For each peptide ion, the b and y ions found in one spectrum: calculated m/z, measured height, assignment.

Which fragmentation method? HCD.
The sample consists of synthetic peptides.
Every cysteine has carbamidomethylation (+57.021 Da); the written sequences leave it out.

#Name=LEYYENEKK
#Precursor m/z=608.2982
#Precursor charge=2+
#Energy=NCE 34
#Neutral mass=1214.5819
1102.505 | 260 [y8]
973.463 | 1000 [y7]
810.399 | 541 [y6]
647.336 | 351 [y5]
551.756 | 36 [y8²⁺]
518.293 | 264 [y4]
487.235 | 206 [y7²⁺]
406.197 | 81 [b3]
405.703 | 84 [y6²⁺]
404.250 | 64 [y3]
275.208 | 210 [y2]
243.134 | 805 [b2]
147.113 | 106 [y1]

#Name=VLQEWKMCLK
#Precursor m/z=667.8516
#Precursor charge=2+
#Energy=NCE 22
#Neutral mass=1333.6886
1188.590 | 115 [b9]
1122.543 | 236 [y8]
1075.506 | 65 [b8]
994.485 | 301 [y7]
915.476 | 60 [b7]
865.442 | 293 [y6]
784.435 | 49 [b6]
679.363 | 175 [y5]
656.340 | 121 [b5]
618.317 | 341 [y9²⁺]
594.799 | 25 [b9²⁺]
561.775 | 1000 [y8²⁺]
551.268 | 227 [y4]
470.261 | 146 [b4]
420.228 | 92 [y3]
341.218 | 178 [b3]
260.197 | 74 [y2]
213.160 | 196 [b2]
147.113 | 132 [y1]

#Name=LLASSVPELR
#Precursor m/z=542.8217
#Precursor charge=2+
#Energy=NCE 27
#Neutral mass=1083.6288
971.552 | 53 [y9]
858.468 | 1000 [y8]
787.431 | 358 [y7]
700.399 | 175 [y6]
613.367 | 96 [y5]
571.345 | 16 [b6]
514.298 | 420 [y4]
486.280 | 16 [y9²⁺]
472.277 | 12 [b5]
429.738 | 11 [y8²⁺]
417.246 | 7 [y3]
394.219 | 7 [y7²⁺]
385.245 | 27 [b4]
350.703 | 2 [y6²⁺]
307.187 | 2 [y5²⁺]
298.213 | 136 [b3]
288.203 | 50 [y2]
227.175 | 517 [b2]
175.119 | 15 [y1]

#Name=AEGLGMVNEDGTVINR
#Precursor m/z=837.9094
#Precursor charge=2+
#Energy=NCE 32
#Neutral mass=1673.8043
1474.732 | 76 [y14]
1417.710 | 46 [y13]
1304.626 | 834 [y12]
1247.605 | 241 [y11]
1116.564 | 704 [y10]
1017.496 | 1000 [y9]
903.453 | 244 [y8]
774.410 | 346 [y7]
659.383 | 558 [y6]
602.362 | 67 [y5]
559.254 | 50 [b6]
558.786 | 26 [y10²⁺]
501.314 | 88 [y4]
428.214 | 57 [b5]
402.246 | 189 [y3]
289.162 | 190 [y2]
258.108 | 571 [b3]
201.087 | 259 [b2]
175.119 | 239 [y1]

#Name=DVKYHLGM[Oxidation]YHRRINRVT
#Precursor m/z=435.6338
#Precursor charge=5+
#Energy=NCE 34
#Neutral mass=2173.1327
654.020 | 52 [y15³⁺]
643.320 | 146 [b5]
611.321 | 744 [y14³⁺]
602.362 | 49 [y5]
556.967 | 1000 [y13³⁺]
526.315 | 36 [y8²⁺]
511.281 | 916 [y12³⁺]
506.261 | 151 [b4]
473.586 | 628 [y11³⁺]
457.786 | 30 [y7²⁺]
454.579 | 25 [y10³⁺]
405.567 | 90 [y9³⁺]
379.735 | 47 [y6²⁺]
375.235 | 19 [y3]
351.213 | 17 [y8³⁺]
343.198 | 34 [b3]
322.164 | 97 [b5²⁺]
219.134 | 17 [y2]
215.103 | 189 [b2]
120.066 | 139 [y1]
110.071 | 897 [Imm-H]

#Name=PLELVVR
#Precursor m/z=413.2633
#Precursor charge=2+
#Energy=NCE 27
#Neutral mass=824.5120
728.466 | 562 [y6]
615.382 | 1000 [y5]
552.339 | 16 [b5]
486.340 | 266 [y4]
453.271 | 29 [b4]
373.256 | 94 [y3]
364.737 | 5 [y6²⁺]
340.187 | 123 [b3]
274.187 | 41 [y2]
211.144 | 271 [b2]
175.119 | 60 [y1]

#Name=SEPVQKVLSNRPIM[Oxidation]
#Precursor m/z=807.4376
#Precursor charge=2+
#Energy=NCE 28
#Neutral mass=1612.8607
1397.793 | 17 [y12]
1201.672 | 89 [y10]
1073.614 | 142 [y9]
968.541 | 10 [b9]
945.519 | 222 [y8]
881.509 | 81 [b8]
846.450 | 218 [y7]
768.425 | 91 [b7]
763.922 | 15 [y13²⁺]
733.366 | 194 [y6]
724.915 | 73 [b13²⁺]
699.400 | 1000 [y12²⁺]
669.357 | 54 [b6]
668.373 | 23 [b12²⁺]
650.874 | 19 [y11²⁺]
646.334 | 35 [y5]
619.846 | 15 [b11²⁺]
601.340 | 77 [y10²⁺]
541.262 | 51 [b5]
532.291 | 32 [y4]
413.203 | 43 [b4]
376.190 | 58 [y3]
314.135 | 43 [b3]
217.082 | 36 [b2]
166.053 | 42 [y1]